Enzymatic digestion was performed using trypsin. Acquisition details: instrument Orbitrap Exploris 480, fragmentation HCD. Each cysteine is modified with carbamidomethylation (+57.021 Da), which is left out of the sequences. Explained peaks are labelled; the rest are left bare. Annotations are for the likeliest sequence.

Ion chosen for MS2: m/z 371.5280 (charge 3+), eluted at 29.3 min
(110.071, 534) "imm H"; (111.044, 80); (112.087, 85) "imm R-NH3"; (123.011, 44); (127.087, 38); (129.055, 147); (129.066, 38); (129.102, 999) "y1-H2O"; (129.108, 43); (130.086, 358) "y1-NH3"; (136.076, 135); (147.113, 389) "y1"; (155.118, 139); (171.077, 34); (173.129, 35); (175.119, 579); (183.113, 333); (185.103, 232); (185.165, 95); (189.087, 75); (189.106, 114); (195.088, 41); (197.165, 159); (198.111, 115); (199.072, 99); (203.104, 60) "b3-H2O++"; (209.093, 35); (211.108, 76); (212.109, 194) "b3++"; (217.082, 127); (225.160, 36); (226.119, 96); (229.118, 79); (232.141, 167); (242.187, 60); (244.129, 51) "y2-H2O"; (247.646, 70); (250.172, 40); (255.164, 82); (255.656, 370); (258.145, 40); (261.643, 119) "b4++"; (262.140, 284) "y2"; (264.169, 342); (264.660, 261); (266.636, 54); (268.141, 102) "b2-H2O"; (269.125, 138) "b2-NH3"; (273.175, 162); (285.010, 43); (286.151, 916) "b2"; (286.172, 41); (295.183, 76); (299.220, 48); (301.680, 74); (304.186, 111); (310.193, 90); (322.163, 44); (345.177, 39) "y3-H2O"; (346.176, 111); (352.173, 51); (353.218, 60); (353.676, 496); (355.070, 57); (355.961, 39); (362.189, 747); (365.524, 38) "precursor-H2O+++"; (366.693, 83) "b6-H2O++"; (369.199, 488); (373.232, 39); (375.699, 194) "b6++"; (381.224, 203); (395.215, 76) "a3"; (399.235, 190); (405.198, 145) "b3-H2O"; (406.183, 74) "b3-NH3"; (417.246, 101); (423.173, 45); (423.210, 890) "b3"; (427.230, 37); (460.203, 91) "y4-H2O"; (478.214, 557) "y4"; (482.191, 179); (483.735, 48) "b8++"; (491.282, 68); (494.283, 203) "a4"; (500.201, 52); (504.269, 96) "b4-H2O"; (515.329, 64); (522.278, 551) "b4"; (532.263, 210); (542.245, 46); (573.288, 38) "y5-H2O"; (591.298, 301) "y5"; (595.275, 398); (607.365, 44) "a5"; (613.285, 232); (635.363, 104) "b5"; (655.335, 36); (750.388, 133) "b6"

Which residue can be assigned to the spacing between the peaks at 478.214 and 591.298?
The residue mass of leucine or isoleucine (L/I) is 113.084, which matches the gap of 113.084.

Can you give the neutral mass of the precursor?
Multiplying (m/z − 1.00728) by 3 gives a neutral mass of 1111.562 Da.

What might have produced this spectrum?
ERHVIDTDK
Est. probability: 99%

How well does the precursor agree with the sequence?
Calculated m/z: 371.5280; error: 0.0 ppm.

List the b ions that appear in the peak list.
b2, b3, b4, b5, b6 and b8.